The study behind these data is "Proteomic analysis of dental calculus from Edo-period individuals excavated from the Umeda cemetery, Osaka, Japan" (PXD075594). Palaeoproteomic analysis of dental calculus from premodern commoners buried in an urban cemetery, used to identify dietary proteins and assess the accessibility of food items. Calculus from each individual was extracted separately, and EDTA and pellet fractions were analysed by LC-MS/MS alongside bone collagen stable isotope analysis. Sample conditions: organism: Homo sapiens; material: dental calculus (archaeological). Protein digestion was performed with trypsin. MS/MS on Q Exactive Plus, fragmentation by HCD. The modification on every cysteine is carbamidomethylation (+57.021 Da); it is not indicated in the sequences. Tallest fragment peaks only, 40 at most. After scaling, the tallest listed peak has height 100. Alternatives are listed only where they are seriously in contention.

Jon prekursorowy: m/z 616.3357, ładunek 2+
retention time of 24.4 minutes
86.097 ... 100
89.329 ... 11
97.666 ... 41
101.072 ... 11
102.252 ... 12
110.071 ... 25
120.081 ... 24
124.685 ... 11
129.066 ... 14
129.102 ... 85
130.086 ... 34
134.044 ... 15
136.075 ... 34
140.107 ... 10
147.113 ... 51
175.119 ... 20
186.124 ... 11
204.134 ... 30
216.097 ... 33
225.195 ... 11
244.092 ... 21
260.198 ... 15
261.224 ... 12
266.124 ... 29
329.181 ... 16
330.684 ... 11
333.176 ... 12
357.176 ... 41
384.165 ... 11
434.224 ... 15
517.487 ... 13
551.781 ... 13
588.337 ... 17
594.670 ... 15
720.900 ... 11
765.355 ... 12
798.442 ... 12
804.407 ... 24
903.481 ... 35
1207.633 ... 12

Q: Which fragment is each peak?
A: 86.097 (imm(L/I)); 129.102 (y1-H2O); 147.113 (y1); 903.481 (y8); 130.086 (y1-NH3); 216.097 (b3); 204.134 (y2); 804.407 (y7); 329.181 (b4); 434.224 (y4); 798.442 (b8); 333.176 (y3); 186.124 (y2-H2O)

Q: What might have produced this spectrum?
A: SGAIVVRDTEGK
Est. probability: 99%

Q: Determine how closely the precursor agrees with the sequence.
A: That is an error of 0.0 ppm, since the calculated m/z is 616.3357.

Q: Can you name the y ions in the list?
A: y1, y2, y3, y4, y7 and y8.

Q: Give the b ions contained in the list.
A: b3, b4 and b8.